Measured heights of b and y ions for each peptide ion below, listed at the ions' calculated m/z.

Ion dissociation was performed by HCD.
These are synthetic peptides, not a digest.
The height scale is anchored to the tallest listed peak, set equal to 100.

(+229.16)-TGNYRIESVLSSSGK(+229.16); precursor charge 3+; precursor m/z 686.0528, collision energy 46
331.218 34 b1
376.276 62 y1
388.239 26 b2
411.227 33 b5^2
433.297 56 y2
453.777 5 y7^2
502.282 100 b3
520.329 46 y3
532.290 30 b7^2
561.814 27 y9^2
575.806 22 b8^2
607.361 39 y4
625.341 13 b9^2
665.346 42 b4
681.883 6 b10^2
694.393 59 y5
725.399 4 b11^2
807.477 27 y6
863.470 4 y14^2
906.546 5 y7
993.578 5 y8
1063.573 7 b7
1122.620 7 y9
1150.605 6 b8

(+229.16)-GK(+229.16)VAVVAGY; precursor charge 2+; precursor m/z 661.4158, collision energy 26
182.081 4 y1
239.103 5 y2
310.140 3 y3
407.781 12 b4^2
409.208 3 y4
457.315 49 b5^2
506.850 95 b6^2
542.368 100 b7^2
570.879 53 b8^2
644.450 1 b2
814.555 3 b4
913.624 7 b5
1012.692 4 b6
1083.729 1 b7

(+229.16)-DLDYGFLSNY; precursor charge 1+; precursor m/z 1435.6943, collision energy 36
345.197 36 b1
458.281 12 b2
573.308 100 b3
736.371 20 b4
793.393 47 b5
940.461 23 b6
1053.545 6 b7
1140.578 2 b8

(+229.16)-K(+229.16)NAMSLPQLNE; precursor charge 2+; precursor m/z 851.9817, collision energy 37
148.060 2 y1
262.103 9 y2
375.187 3 y3
495.794 100 b5^2
503.246 1 y4
552.336 81 b6^2
587.428 9 b1
600.299 11 y5
600.862 9 b7^2
664.892 34 b8^2
701.471 8 b2
721.434 3 b9^2
772.508 13 b3
778.455 2 b10^2
903.549 18 b4
990.581 37 b5
1103.665 22 b6
1328.776 3 b8

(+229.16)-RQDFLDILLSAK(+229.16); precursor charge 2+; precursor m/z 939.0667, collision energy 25
376.276 15 y1
386.271 8 b1
447.313 8 y2
534.345 23 y3
629.357 54 b3
647.429 8 y4
760.513 8 y5
873.597 92 y6
1004.536 100 b6
1248.776 46 y9
1343.788 15 b9
1501.858 8 b11

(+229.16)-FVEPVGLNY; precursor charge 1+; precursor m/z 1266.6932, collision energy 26
296.124 2 y2
377.239 11 b1
466.230 1 y4
476.307 23 b2
605.350 100 b3
662.351 37 y6
702.402 9 b4
791.393 7 y7
801.471 41 b5
858.492 23 b6
890.462 2 y8
971.576 38 b7
1085.619 28 b8

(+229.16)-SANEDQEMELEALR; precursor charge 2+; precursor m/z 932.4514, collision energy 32
175.119 66 y1
288.203 8 y2
317.202 39 b1
359.240 48 y3
388.239 24 b2
488.283 9 y4
502.282 14 b3
601.367 42 y5
631.325 26 b4
730.409 10 y6
746.352 100 b5
861.450 30 y7
874.410 24 b6
990.492 14 y8
1003.453 57 b7
1118.551 81 y9
1134.494 20 b8
1233.578 25 y10
1263.536 44 b9
1362.621 12 y11
1376.620 14 b10
1476.663 18 y12
1505.663 22 b11
1547.701 19 y13
1576.700 11 b12
1689.784 13 b13

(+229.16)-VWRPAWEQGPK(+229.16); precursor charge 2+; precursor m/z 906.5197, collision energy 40
329.239 100 b1
376.276 40 y1
473.328 63 y2
515.318 39 b2
530.350 64 y3
571.314 3 y8^2
577.819 5 b7^2
641.848 5 b8^2
649.364 4 y9^2
658.409 31 y4
670.359 4 b9^2
671.419 35 b3
718.885 3 b10^2
742.404 5 y10^2
787.451 19 y5
839.509 7 b5
973.530 17 y6
1025.588 8 b6
1044.568 8 y7
1141.620 56 y8
1154.631 45 b7
1282.689 13 b8
1339.711 14 b9
1436.764 6 b10
1483.801 6 y10